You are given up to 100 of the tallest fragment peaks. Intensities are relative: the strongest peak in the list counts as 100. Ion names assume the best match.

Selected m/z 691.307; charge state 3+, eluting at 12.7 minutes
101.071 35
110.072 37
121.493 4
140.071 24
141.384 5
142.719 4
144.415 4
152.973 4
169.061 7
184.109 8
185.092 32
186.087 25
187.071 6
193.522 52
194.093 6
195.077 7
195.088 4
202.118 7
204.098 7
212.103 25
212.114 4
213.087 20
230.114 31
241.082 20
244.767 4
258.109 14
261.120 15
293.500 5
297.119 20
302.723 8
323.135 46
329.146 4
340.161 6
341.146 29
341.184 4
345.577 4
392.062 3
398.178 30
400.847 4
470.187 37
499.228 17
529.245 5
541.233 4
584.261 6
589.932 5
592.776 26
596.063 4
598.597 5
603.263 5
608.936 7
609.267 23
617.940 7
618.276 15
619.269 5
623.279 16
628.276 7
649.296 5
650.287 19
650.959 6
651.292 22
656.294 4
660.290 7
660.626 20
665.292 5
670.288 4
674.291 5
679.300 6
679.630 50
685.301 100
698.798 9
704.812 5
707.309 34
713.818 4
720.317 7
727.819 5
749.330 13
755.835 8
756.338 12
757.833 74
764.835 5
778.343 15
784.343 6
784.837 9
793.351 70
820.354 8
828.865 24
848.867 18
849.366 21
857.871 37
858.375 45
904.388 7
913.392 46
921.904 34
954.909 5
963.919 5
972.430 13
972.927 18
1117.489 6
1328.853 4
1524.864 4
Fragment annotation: y(2) +QG at 204.098, y(3) +G at 261.120, y(4) +H at 398.178, y(5) +T at 499.228, y(6) +E at 628.276, y(11) 2+ at 592.776, y(12) 2+ +D at 650.287, y(13) 2+ +N at 707.309, y(14) 2+ +T at 757.833, y(15) 2+ +A at 793.351, y(16) 2+ +E at 857.871, y(17) 2+ +Q at 921.904, y(18) 2+ +T at 972.430, b(2) +QT at 230.114, y(2)-H2O at 186.087, y(2)-NH3 at 187.071, y(11)-NH3 2+ at 584.261, y(13)-NH3 2+ at 698.798, y(15)-H2O 2+ at 784.343, y(15)-NH3 2+ at 784.837, y(16)-H2O 2+ at 848.867, y(16)-NH3 2+ at 849.366, y(17)-NH3 2+ at 913.392, y(18)-NH3 2+ at 963.919, b(2)-H2O at 212.103, b(2)-NH3 at 213.087, b(3)-H2O at 340.161, b(3)-NH3 at 341.146, b(4)-NH3 at 470.187, b(13)-H2O 2+ at 713.818, b(14)-H2O 2+ at 778.343, b(15)-H2O 2+ at 828.865, a(1) at 101.071, a(2) at 202.118, parent-H2O 3+ at 685.301, internal HG at 195.088, internal QE at 258.109, internal QEA at 329.146, imm(H) at 110.072, y(16) 2+ M+1 at 858.375, y(18) 2+ M+1 at 972.927
Putative peptide: QTQEATNDQNRGTETHGQG
Estimated probability: 0.99
Alternative assignments: none close
Modified residues: none
Calculated monoisotopic mass: 2070.8951 Da
Protein match: Cornulin (CRNN, Q9UBG3)
Location: 256-274
Observed mass: 2070.899 Da
Order not shown by the fragments: Q9-T13, Q18-G19

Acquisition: This sample is of Homo sapiens origin. The sample: material: saliva; clinical group: healthy; fraction: 7. How were the ions fragmented? By HCD.